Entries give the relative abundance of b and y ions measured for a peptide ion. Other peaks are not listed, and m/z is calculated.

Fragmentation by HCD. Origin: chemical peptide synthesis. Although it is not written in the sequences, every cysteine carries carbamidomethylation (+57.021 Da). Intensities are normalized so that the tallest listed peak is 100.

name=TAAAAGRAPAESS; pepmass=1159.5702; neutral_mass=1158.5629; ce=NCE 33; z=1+
       mz abundance     label
   599.33       100        b7
   967.50        79       b11
   490.21        69        y5
   670.36        45        b8
  1054.53        30       b12
   561.25        28        y6
   315.17        21        b4
   386.20        21        b5
   244.13        16        b3
   717.35        10        y7
  1058.52        10       y12
   774.37         9        y8
   443.22         7        b6
   838.45         6       b10
   173.09         6        b2
   845.41         6        y9
   987.49         6       y11
   916.45         5       y10
   322.12         3        y3

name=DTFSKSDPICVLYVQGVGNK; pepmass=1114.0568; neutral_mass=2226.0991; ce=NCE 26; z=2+
       mz abundance     label
   781.34       100        b7
   864.46        34        y8
   474.27        34        y5
   602.33        32        y6
   701.39        31        y7
  1446.78        30       y13
   318.18        30        y3
   451.18        27        b4
   666.31        25        b6
   977.54        20        y9
   932.49         9     y17++
   991.47         8        b9
   417.25         7        y4
   579.28         6        b5
  1236.64         6       y11

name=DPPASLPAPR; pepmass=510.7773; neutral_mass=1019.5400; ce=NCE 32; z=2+
       mz abundance     label
   808.47       100        y8
   440.26        33        y4
   640.38        23        y6
   711.41        19        y7
   453.26        18      y9++
   213.09        17        b2
   404.74         9      y8++
   310.14         7        b3
   553.35         7        y5
   381.18         4        b4
   581.29         2        b6
   272.17         2        y2
   468.21         1        b5
   343.21         1        y3
   175.12         1        y1
   905.52         1        y9

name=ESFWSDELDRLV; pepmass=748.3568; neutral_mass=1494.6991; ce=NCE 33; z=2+
       mz abundance     label
   946.48       100        y8
  1132.56        39        y9
   859.45        30        y7
   744.43        21        y6
   615.38        15        y5
   387.27        14        y3
   502.30        13        y4
   217.08        10        b2
   364.15        10        b3
  1279.63         7       y10
   550.23         4        b4
   231.17         3        y2
   566.79         2      y9++
   637.26         2        b5
  1265.54         2       b10
   118.09         1        y1
  1366.66         1       y11
   640.32         1     y10++

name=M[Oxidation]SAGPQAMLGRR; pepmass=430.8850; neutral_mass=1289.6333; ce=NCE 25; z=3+
       mz abundance     label
   528.79       100     y10++
   493.27        94      y9++
   572.31        68     y11++
   464.76        58      y8++
   235.07        15        b2
   175.12        12        y1
   352.21        12      y6++
   416.23        10      y7++
   306.11         6        b3
   316.69         2      y5++
   251.17         1      y4++
   501.33         1        y4
   363.13         1        b4
   632.37         1        y5

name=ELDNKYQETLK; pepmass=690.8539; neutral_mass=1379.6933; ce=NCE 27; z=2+
       mz abundance     label
   781.41       100        y6
   569.79        75      y9++
   512.28        59      y8++
   626.33        45     y10++
   147.11        42        y1
  1138.57        35        y9
   618.35        32        y5
   361.24        31        y3
   260.20        26        y2
   909.50        23        y7
   490.29        23        y4
  1023.55        22        y8
  1121.51        17        b9
   243.13        15        b2
   358.16        11        b3
  1234.59        11       b10
  1020.46        10        b8
   763.36        10        b6
   600.30         9        b5
   455.26         7      y7++
   472.20         6        b4
   891.42         6        b7
   510.74         1      b8++

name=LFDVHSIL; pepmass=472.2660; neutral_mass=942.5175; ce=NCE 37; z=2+
       mz abundance     label
   245.19       100        y2
   469.28        97        y4
   132.10        80        y1
   261.16        41        b2
   568.35        40        y5
   376.19        38        b3

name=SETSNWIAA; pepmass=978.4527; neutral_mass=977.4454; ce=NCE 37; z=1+
       mz abundance     label
   217.08       100        b2
   318.13        62        b3
   705.28        38        b6
   519.20        20        b5

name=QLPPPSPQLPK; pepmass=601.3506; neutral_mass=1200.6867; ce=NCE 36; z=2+
       mz abundance     label
   432.25       100      y8++
   863.50        62        y8
   766.45        61        y7
   960.55        55        y9
   480.78        40      y9++
   244.17        31        y2
   582.36        25        y5
   717.39        23        b7
   620.34        18        b6
   339.20        16        b3
   383.73        13      y7++
   242.15        11        b2
   147.11        11        y1
   669.39         9        y6
   357.25         4        y3

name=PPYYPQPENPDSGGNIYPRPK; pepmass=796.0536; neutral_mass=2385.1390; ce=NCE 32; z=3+
       mz abundance     label
   746.35       100        b6
   497.32        62        y4
   660.38        60        y5
  1088.58        48       y10
   521.24        46        b4
  1086.49        46        b9
  1001.55        36        y9
  1300.66        35       y12
   972.45        25        b8
   773.47        20        y6
  1203.61        19       y11
   650.84        18     y12++
   944.53        16        y8
   887.51        14        y7
   820.90        10     y15++
   358.18        10        b3
   244.17         8        y2
   618.29         7        b5
  1414.71         7       y13
  1298.57         7       b11
   933.46         6     y17++
   400.27         5        y3
   330.70         4      y5++
   147.11         4        y1
   544.80         4     y10++
  1613.69         3       b15
  1640.80         3       y15
   501.28         3      y9++
   195.11         3        b2

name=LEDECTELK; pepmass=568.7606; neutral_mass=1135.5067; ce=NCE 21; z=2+
       mz abundance     label
   894.39       100        y7
   243.13        57        b2
  1023.43        18        y8
   650.32         8        y5
   779.36         8        y6
   358.16         7        b3
   260.20         6        y2
   147.11         5        y1
   877.32         4        b7
   512.22         4      y8++
   490.29         3        y4
   487.20         3        b4
   990.41         3        b8
   389.24         3        y3
   447.70         2      y7++
   647.23         1        b5
   748.28         1        b6

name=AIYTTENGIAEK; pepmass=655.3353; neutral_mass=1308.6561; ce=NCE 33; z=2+
       mz abundance     label
   962.48       100        y9
   861.43        99        y8
  1125.54        89       y10
   185.13        54        b2
   347.19        46        y3
   631.34        40        y6
   760.38        38        y7
   517.30        28        y5
   963.48        25        b9
   147.11        22        y1
   348.19        11        b3
   276.16        11        y2
   460.28         8        y4
   431.22         4      y8++
   563.27         3     y10++